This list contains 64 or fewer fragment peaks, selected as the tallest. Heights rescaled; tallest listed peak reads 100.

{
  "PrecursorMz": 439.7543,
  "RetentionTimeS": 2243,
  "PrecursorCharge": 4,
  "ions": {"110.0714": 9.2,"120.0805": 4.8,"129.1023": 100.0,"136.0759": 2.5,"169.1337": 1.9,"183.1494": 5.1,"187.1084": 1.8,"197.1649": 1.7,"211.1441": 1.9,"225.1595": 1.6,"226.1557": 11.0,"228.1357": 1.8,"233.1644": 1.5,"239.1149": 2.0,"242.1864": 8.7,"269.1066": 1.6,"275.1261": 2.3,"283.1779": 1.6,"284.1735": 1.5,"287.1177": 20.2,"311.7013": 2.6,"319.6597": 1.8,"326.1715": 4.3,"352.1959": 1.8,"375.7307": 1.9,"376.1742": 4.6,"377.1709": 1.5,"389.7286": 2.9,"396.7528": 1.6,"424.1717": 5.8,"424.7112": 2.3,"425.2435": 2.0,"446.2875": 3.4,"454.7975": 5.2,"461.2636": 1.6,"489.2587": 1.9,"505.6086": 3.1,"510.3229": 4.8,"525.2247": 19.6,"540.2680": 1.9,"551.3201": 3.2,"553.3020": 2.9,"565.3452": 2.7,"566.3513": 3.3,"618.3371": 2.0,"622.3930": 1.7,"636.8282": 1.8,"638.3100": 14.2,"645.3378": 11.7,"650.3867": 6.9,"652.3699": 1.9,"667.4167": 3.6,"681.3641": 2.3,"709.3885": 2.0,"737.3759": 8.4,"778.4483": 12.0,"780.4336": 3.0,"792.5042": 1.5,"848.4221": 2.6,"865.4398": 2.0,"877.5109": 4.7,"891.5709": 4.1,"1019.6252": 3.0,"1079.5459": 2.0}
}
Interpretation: LKPKPIDVQVITHHM, 95%
Mods: none
Calculated monoisotopic mass: 1754.9865 Da
Error: +0.9 ppm
Protein: Actin-related protein 3 (Actr3, Q99JY9)
Position in protein: 358-372
Peptide ends: one end was not made by the enzyme
Order not fixed by the main ion series: L1-K2, P5-I6, H14-M15
Interpreted peaks:
imm. H 110.0714
b2-NH3 225.1595
b2 242.1864
y2-H2O 269.1066
y2 287.1177
y5 2+ 319.6597
int PID 326.1715
int ITH 352.1959
int THH 376.1742
b7 2+ 396.7528
y3 424.1717
y7-NH3 2+ 424.7112
int PIDV 425.2435
b8 2+ 446.2875
int ITHH 489.2587
y13 3+ 505.6086
b9 2+ 510.3229
y4 525.2247
y9 2+ 540.2680
int PKPID 551.3201
int PIDVQ 553.3020
y11-NH3 2+ 636.8282
y5 638.3100
y11 2+ 645.3378
int PKPIDV 650.3867
int PIDVQV 652.3699
y12 2+ 709.3885
y6 737.3759
b7 792.5042
y7-NH3 848.4221
y7 865.4398
b8 891.5709
b9 1019.6252
y9 1079.5459

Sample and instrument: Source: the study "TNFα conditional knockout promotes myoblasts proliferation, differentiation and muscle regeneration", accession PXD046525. The biological source of the sample is Mus musculus. The digest was prepared with trypsin. Instrument: Orbitrap Exploris 480; fragmentation: HCD.